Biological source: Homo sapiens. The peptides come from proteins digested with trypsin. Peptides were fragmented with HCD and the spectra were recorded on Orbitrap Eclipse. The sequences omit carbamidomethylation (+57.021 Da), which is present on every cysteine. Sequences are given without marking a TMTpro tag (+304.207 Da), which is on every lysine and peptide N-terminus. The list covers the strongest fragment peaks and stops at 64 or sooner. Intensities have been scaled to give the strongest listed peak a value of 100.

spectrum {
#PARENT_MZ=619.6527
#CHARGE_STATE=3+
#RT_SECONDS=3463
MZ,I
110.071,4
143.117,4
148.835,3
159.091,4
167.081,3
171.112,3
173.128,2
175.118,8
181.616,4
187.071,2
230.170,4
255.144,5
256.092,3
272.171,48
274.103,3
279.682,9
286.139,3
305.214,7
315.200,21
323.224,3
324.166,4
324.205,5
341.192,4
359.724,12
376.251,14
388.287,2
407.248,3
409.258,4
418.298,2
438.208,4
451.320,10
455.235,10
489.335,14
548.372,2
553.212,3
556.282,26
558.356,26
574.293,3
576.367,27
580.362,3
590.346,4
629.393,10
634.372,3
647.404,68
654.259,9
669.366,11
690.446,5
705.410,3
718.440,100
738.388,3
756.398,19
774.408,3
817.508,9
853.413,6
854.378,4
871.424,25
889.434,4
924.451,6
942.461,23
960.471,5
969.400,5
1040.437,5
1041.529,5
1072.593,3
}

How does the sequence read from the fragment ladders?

The neutral mass of the precursor (m/z 619.6527, 3+) is 1855.936 Da.

y ions in order from the C-terminus, measured from water plus a proton (19.018):
y1 175.118: +156.100 = R
y2 272.171: +97.053 = P
y? 553.212: +281.041 = an unresolved gap
y? 654.259: +101.047 = T
y? 854.378: +200.119 = a gap (could be L/I + S, or T + V, in either order)
y? 969.400: +115.022 = D
y? 1040.437: +71.037 = A
MH+ minus the last y ion: 816.51 = an unresolved gap

The b-ion series, read from the N-terminus, with a start of 1.007 (one proton):
b1 376.251: +375.244 = A with the terminal +304.21
b2 489.335: +113.084 = L/I
b3 576.367: +87.032 = S
b4 647.404: +71.037 = A
b5 718.440: +71.036 = A
b6 817.508: +99.068 = V

Together the steps give ALSAAVAD[200.119]T[281.041]PR, with each open stretch written as its mass. Any L could be I.

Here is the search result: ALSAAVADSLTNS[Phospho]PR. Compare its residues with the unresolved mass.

SL accounts for the 200.119 gap (calc. 200.116).
NS[Phospho] accounts for the 281.041 gap (calc. 281.041).
The peptide's calculated mass is 1855.937 Da.

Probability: 99%
Annotated peaks: 175.118 -> y1; 272.171 -> y2; 553.212 -> y4; 654.259 -> y5; 854.378 -> y7; 969.400 -> y8; 1040.437 -> y9; 376.251 -> b1; 489.335 -> b2; 576.367 -> b3; 647.404 -> b4; 718.440 -> b5; 817.508 -> b6; 255.144 -> y2-17; 341.192 -> y3-98; 455.235 -> y4-98; 556.282 -> y5-98; 669.366 -> y6-98; 756.398 -> y7-98; 871.424 -> y8-98; 942.461 -> y9-98; 1041.529 -> y10-98; 558.356 -> b3-18; 629.393 -> b4-18; 1072.593 -> b9-18; 548.372 -> a3; 690.446 -> a5; 143.117 -> internal AV-28; 171.112 -> internal AV; 187.071 -> internal AD; 256.092 -> internal ADS-18; 274.103 -> internal ADS; 286.139 -> internal VAD; 305.214 -> intact tag